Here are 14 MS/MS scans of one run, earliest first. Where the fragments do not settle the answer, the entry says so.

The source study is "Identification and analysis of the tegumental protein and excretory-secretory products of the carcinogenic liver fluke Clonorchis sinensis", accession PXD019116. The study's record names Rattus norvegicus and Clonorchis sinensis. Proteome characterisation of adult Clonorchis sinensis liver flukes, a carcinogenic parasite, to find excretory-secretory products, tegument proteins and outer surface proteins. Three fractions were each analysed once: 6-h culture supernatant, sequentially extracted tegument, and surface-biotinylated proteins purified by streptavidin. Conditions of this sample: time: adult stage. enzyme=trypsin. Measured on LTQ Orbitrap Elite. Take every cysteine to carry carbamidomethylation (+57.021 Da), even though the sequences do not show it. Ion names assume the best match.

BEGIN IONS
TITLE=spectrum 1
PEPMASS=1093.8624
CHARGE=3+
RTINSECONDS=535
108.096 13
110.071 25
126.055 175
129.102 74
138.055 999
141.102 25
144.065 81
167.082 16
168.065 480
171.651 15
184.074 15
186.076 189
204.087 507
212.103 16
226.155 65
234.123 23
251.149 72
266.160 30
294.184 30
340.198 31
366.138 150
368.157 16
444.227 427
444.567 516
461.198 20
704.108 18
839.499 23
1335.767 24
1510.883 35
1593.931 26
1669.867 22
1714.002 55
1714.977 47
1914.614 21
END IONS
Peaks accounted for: none made
Possible identities: unknown
Precursor neutral mass: 3278.565 Da

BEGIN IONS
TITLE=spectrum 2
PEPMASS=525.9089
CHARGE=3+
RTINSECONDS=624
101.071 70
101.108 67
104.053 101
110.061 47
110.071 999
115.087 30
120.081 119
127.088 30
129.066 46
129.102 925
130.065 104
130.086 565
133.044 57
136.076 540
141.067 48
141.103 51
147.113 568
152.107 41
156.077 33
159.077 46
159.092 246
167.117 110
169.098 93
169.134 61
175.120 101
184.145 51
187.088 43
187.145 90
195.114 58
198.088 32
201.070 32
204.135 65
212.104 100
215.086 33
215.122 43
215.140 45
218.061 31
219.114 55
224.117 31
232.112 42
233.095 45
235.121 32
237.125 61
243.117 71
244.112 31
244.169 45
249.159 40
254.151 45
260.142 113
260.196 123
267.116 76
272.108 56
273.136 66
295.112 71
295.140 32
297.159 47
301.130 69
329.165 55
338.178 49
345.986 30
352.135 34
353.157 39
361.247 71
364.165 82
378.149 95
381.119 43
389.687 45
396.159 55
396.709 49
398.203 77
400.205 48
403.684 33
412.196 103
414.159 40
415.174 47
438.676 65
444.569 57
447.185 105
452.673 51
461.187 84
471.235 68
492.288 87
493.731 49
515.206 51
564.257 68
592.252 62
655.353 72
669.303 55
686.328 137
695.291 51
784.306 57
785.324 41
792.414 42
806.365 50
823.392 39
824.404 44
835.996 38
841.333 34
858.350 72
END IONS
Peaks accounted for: none made
Possible identities: unknown
Precursor neutral mass: 1574.705 Da

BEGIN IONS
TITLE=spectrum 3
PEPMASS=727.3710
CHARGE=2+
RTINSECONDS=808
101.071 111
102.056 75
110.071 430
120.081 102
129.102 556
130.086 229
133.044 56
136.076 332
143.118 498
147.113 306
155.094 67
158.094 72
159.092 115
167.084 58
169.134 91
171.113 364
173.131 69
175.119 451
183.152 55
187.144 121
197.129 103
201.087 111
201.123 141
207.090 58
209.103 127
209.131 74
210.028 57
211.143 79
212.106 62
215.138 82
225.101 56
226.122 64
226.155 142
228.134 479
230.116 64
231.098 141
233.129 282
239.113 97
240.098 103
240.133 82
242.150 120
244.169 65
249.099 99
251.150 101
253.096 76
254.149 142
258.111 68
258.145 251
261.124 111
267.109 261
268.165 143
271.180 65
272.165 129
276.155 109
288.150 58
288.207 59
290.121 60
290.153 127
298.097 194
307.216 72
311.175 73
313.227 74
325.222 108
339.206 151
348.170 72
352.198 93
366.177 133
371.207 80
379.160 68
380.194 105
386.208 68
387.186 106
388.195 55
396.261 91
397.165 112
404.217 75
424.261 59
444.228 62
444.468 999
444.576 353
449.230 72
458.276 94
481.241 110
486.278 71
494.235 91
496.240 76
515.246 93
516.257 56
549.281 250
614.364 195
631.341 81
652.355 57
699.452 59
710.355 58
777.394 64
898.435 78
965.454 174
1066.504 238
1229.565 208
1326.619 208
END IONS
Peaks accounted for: none made
Possible identities: unknown
Precursor neutral mass: 1452.727 Da

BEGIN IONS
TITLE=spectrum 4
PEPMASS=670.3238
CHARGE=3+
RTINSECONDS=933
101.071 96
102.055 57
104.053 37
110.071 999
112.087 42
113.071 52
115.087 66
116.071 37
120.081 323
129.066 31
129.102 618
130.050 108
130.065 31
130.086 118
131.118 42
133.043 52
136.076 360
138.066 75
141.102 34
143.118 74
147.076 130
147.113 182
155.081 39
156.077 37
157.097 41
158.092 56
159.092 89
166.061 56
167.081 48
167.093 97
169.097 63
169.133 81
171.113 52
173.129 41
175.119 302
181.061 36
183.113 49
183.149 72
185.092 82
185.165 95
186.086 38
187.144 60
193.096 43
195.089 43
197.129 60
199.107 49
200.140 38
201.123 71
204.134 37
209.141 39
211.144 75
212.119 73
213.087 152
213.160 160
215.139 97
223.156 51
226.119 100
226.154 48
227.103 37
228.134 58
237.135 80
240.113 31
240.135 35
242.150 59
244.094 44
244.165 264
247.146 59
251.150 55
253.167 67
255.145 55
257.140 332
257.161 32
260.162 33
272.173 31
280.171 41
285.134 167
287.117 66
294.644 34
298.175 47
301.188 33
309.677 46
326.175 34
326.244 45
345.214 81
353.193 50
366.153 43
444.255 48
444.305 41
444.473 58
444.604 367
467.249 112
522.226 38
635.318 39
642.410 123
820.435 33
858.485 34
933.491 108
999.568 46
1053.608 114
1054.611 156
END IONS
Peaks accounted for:
110.07	imm H
129.10	y1-H2O
136.08	imm Y
147.11	y1
130.09	y1-NH3
102.06	imm E
133.04	imm C(cam)
635.32	y6
522.23	y5
Possible identities:
1) KYYPDLNEDVHICAGSK [very low, 25%]
Precursor neutral mass: 2007.950 Da

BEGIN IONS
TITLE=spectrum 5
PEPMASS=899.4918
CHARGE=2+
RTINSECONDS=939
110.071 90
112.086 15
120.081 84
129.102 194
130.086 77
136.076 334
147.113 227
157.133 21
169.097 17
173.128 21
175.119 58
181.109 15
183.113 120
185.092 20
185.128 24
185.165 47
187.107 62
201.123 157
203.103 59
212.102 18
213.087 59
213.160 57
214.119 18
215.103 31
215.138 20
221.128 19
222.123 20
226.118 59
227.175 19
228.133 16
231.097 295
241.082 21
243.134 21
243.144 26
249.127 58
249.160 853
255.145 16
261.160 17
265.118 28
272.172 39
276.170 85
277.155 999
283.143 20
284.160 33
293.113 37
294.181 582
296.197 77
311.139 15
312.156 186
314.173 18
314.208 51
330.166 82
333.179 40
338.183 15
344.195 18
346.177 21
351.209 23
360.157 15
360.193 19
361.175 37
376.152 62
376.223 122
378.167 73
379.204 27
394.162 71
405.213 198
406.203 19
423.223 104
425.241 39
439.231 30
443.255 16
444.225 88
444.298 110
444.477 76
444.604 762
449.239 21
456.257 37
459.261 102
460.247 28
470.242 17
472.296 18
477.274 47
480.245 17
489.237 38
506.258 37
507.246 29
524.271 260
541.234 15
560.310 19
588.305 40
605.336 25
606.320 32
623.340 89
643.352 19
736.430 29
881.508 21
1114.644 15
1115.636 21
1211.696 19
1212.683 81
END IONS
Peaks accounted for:
277.16	y2-NH3
294.18	y2
147.11	y1
405.21	y3-H2O
129.10	y1-H2O
312.16	b3-H2O
201.12	b2
183.11	b2-H2O
423.22	y3
276.17	y2-H2O
120.08	imm F
330.17	b3
130.09	y1-NH3
425.24	b4-H2O
506.26	int AFMR
173.13	a2
314.17	int EIA
480.25	y4
443.26	b4
112.09	imm R-NH3
Possible identities:
1) SIEIAFMRKELGEFK [medium, 80%]
Precursor neutral mass: 1796.969 Da

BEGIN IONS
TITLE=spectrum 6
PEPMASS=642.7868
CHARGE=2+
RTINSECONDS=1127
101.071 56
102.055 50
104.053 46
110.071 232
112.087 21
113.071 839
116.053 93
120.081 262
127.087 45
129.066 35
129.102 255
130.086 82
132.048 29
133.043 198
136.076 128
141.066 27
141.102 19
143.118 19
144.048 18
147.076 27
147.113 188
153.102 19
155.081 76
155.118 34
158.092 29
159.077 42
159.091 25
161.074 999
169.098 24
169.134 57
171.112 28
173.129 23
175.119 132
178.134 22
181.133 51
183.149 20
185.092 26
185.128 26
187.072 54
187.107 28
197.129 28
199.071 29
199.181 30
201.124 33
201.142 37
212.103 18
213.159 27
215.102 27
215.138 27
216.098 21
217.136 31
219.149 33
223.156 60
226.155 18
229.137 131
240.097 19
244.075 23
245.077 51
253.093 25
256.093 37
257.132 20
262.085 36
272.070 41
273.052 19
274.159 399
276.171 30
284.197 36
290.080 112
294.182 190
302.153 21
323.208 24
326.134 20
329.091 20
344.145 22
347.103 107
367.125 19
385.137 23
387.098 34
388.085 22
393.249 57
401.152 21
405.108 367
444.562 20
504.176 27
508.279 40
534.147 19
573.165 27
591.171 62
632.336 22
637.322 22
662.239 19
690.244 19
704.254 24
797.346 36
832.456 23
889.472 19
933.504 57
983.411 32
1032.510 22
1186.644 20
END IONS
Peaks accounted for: none made
Possible identities: no peptide assigned
Precursor neutral mass: 1283.559 Da

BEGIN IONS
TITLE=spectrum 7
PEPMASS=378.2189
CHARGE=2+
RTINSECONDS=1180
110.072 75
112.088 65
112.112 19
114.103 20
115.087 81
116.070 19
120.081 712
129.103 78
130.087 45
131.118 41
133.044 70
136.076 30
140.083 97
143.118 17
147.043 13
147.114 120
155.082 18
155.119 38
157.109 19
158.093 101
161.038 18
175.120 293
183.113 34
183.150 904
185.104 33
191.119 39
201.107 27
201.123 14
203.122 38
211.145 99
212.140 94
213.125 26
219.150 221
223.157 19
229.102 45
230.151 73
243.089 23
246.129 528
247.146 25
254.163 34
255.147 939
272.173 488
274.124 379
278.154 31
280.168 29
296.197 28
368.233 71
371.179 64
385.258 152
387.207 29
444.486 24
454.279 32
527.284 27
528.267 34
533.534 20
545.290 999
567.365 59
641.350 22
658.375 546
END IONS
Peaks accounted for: none made
Possible identities: no peptide assigned
Precursor neutral mass: 754.423 Da

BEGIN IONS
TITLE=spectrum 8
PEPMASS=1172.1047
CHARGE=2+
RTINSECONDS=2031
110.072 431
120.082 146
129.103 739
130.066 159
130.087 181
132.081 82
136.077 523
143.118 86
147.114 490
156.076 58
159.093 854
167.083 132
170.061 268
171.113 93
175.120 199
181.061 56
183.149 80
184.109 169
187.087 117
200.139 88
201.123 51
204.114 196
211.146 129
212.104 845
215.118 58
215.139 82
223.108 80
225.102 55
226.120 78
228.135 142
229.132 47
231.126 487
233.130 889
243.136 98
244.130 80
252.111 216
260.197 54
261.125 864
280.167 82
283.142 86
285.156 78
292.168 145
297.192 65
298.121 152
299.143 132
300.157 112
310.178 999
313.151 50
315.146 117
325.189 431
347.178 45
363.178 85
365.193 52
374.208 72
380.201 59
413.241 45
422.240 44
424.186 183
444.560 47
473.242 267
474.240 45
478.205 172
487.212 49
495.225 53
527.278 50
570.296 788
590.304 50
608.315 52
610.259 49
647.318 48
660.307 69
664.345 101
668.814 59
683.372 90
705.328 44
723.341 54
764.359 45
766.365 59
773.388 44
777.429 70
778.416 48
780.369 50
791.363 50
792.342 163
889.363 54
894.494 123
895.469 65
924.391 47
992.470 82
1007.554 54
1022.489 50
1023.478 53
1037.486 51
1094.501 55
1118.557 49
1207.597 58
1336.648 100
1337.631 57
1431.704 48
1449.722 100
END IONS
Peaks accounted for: none made
Possible identities: not identified
Precursor neutral mass: 2342.195 Da

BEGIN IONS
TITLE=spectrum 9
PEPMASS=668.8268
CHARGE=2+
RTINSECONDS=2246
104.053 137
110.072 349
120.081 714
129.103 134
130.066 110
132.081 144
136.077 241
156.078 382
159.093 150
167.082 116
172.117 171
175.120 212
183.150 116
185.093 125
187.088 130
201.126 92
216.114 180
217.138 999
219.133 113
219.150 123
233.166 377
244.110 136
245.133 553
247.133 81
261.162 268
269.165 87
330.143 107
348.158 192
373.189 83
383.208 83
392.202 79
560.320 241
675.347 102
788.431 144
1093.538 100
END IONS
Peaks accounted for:
560.32	y6
175.12	y1
216.11	a2
159.09	imm W
788.43	y8
104.05	imm M
244.11	b2
675.35	y7
1093.54	y11
373.19	y4-NH3
Possible identities:
1) GWSSMLDGLTGGR [fairly high, 90%]
Molecular formula: C56H89N17O19S
Precursor neutral mass: 1335.639 Da

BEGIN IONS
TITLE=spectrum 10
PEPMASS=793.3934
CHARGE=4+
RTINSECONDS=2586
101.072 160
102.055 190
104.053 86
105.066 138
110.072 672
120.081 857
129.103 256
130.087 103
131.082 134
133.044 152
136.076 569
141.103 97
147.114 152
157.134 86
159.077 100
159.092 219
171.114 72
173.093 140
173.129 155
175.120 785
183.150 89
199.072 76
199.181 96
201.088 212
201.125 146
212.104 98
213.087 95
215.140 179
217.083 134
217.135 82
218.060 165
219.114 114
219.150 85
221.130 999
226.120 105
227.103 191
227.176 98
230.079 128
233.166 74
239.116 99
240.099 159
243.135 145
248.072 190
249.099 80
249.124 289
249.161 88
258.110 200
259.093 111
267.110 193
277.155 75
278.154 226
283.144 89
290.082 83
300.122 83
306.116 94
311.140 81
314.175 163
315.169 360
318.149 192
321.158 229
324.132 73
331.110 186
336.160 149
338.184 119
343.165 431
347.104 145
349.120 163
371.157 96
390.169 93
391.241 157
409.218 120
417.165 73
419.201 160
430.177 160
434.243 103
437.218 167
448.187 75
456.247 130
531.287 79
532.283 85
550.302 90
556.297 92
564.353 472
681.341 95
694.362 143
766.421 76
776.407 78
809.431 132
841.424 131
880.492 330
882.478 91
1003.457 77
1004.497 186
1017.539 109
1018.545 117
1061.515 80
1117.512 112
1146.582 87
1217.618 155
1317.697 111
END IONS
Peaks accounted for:
120.08	imm F
175.12	y1
110.07	imm H
880.49	y7
102.06	imm E
248.07	b2
331.11	b3-H2O
437.22	int VAEH
349.12	b3
430.18	b4-H2O
1217.62	y10
133.04	imm C(cam)
347.10	int GCE
1018.55	y8 M+1
1017.54	y8
556.30	y4
1146.58	y9
104.05	imm M
448.19	b4
Possible identities:
1) SCTVVGCELSETALEAFVAEHPNLHMLR [fairly high, 90%]
Molecular formula: C135H216N38O44S3
Precursor neutral mass: 3169.544 Da

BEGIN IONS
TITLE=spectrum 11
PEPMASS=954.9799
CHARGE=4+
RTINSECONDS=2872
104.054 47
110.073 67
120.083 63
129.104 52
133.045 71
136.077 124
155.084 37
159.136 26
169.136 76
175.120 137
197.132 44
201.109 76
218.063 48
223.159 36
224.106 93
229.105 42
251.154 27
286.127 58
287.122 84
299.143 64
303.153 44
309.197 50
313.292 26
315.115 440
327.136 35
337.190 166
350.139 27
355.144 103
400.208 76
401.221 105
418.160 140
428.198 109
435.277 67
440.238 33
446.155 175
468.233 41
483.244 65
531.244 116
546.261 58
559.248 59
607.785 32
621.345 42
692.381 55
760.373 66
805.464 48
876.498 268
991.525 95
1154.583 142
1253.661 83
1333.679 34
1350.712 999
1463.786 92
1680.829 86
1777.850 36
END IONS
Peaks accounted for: none made
Possible identities: no confident match
Precursor neutral mass: 3815.890 Da

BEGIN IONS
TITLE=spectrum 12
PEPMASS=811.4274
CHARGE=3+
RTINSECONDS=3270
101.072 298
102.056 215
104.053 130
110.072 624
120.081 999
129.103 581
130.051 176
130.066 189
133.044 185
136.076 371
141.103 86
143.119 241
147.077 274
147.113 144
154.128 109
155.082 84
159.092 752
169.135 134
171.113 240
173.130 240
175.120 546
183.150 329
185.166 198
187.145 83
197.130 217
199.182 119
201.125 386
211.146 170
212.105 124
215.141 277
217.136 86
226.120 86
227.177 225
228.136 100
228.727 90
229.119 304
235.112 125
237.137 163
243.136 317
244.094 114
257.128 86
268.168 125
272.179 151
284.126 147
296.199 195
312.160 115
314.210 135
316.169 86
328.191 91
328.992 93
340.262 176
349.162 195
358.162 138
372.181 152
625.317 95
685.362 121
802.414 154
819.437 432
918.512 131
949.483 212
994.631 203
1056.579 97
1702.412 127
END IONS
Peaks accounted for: none made
Possible identities: no confident match
Precursor neutral mass: 2431.260 Da

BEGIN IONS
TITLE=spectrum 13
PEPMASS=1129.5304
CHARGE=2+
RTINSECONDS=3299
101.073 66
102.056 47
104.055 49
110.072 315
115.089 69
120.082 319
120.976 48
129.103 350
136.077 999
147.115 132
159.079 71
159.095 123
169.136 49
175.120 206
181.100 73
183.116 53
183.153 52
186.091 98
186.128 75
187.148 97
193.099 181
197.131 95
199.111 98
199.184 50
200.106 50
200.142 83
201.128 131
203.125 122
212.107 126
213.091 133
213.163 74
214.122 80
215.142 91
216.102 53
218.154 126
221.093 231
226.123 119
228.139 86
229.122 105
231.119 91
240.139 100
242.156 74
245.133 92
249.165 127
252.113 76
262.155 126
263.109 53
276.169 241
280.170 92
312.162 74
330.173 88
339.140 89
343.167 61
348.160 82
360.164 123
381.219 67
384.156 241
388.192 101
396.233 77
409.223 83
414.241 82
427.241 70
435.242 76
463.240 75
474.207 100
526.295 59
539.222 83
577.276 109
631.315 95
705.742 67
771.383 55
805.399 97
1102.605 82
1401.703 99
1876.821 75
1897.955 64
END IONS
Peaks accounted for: none made
Possible identities: not identified
Precursor neutral mass: 2257.046 Da

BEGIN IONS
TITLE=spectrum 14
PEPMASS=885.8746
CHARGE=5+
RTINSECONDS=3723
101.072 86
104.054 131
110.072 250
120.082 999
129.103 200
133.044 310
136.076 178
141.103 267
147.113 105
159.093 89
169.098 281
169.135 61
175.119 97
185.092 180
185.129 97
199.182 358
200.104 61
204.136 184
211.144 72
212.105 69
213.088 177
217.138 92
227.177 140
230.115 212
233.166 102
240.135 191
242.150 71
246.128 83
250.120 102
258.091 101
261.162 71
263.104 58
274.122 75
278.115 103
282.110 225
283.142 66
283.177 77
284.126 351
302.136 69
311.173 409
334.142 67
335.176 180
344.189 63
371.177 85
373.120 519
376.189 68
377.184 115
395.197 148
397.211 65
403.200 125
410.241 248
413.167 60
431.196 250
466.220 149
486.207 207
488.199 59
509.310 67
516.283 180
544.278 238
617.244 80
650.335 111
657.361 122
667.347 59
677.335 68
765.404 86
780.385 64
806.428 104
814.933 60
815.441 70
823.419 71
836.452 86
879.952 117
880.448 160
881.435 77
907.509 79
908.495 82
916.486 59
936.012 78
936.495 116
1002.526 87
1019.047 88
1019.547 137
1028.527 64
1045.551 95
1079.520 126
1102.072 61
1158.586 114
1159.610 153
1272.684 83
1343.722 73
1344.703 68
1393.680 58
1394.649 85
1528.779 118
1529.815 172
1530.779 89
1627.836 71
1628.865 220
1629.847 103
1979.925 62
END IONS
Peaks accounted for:
120.08	imm F
199.18	a2
284.13	int PAD
431.20	int PADF
110.07	imm H
544.28	int PADFL
129.10	y1-H2O
204.14	y2
335.18	y3
466.22	y4
227.18	b2
104.05	imm M
1079.52	y10
657.36	b6
650.34	y6
147.11	y1
101.07	imm Q
302.14	int TEA
376.19	int DFL
677.34	int PVHTQN
334.14	int ADF
397.21	int IPAD
Possible identities:
1) LIPADFLIPVHTQNPIQGGLHHEILMSNFLAQTEALMMGK [low, 60%]
Precursor neutral mass: 4424.337 Da